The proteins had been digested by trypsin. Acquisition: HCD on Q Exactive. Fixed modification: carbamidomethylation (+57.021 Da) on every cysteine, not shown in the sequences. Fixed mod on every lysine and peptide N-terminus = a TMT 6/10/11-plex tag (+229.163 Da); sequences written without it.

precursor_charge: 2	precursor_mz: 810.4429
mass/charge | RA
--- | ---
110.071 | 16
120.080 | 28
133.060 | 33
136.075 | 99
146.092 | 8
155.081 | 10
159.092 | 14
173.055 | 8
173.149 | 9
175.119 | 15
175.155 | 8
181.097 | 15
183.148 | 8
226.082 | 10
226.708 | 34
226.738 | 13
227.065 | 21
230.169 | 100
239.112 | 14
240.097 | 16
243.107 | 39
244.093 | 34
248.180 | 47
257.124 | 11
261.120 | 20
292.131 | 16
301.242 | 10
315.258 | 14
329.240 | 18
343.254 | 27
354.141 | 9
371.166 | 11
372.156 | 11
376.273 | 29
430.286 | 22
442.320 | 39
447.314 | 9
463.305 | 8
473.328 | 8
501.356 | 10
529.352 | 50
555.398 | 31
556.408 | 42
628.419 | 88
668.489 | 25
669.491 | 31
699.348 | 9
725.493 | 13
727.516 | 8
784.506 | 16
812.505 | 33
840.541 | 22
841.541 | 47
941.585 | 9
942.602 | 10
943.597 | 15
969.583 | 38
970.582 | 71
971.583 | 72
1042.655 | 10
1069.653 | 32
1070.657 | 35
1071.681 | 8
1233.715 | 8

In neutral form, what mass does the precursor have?
Subtract 1.00728 from the m/z and multiply the result by 2: 1618.871 Da.

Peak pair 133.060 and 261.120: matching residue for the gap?
Gap 128.060: glutamine (Q), residue mass 128.059.

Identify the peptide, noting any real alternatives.
LVLLGDEVYQQN
Estimated probability: 99%
Other candidates: none in contention

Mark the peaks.
cleaved tag = 230.17 | imm Y = 136.08 | b_2 = 442.32 | y_2-H2O = 243.11 | b_7 = 969.58 | y_2-NH3 = 244.09 | y_1 = 133.06 | b_3 = 555.40 | b_1 = 343.25 | b_4 = 668.49 | b_6 = 840.54 | y_2 = 261.12 | a_1 = 315.26 | b_5 = 725.49 | y_3-H2O = 371.17 | y_3-NH3 = 372.16 | a_7 M+1 = 942.60 | a_7 = 941.59

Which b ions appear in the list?
b1, b2, b3, b4, b5, b6 and b7.